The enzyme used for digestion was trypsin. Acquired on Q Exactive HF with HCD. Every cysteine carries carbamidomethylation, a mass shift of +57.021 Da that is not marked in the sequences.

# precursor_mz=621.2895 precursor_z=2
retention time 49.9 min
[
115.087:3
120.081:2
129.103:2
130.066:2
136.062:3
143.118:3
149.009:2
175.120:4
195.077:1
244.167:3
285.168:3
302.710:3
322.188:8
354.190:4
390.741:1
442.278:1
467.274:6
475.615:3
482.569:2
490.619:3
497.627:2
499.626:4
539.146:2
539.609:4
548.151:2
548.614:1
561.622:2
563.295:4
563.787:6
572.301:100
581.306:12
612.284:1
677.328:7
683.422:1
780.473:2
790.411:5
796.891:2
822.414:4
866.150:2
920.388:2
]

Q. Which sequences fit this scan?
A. RQS[Phospho]IPEEFR, probability 0.99

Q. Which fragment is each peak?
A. [(175.120, "y1"), (322.188, "y2"), (677.328, "y5"), (790.411, "y6"), (285.168, "b2"), (920.388, "b7"), (354.190, "b3-H3PO4"), (467.274, "b4-H3PO4"), (822.414, "b7-H3PO4"), (572.301, "precursor-H3PO4^2"), (612.284, "precursor-H2O^2"), (120.081, "immonium F")]

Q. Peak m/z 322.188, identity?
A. Ion: y2. m/z: 322.188. Corresponds to the last 2 residues (FR), charge 1+.